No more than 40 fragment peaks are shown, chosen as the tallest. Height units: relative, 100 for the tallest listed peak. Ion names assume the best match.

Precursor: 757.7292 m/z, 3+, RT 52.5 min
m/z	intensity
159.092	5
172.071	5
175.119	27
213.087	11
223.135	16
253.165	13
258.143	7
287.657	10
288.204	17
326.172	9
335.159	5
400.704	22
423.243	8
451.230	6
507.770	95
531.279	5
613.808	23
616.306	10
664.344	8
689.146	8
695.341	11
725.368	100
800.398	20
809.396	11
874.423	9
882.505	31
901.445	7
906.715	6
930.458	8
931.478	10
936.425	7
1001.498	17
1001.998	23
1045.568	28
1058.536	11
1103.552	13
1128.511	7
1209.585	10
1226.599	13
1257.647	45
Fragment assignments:
y8^2+ 507.77
b11 1257.65
b8 882.51
b9 1045.57
y1 175.12
y17^2+ iso1 1002.00
y10^2+ 613.81
y6^2+ 400.70
y6 800.40
y17^2+ 1001.50
y3^2+ 223.14
b2-17 253.17
y13^2+ 809.40
y11^2+ 695.34
internal PD 213.09
y10-17 1209.59
y4^2+ 287.66
internal PDL 326.17
y15^2+ 930.46
y7 901.45
y7^2+ 451.23
Top hit: LRAALEEVYPDLTPEENRR
Assignment confidence: 99%
Runners-up: none close
PTMs: none
Monoisotopic mass: 2270.1655 Da
Precursor mass error: +0.1 ppm
Backbone bonds with an ion: 11 of 18
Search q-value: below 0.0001
From protein: 5'-3' exoribonuclease 2 (Xrn2, Q9DBR1)
Position in protein: 658-676
Measured neutral mass: 2270.166 Da
Residues the ladder does not order: L1-R2, L5-E6, E7-V8, P10-D11, P14-E15, N17-R18

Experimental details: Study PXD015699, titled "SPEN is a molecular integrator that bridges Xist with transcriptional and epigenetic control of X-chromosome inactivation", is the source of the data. The sample originates from Mus musculus. Sample details: material: nuclear extract; extract: GFP-trap immunoprecipitate. The proteins underwent trypsin digestion. The measurements used Q Exactive HF-X as the mass spectrometer and HCD for fragmentation.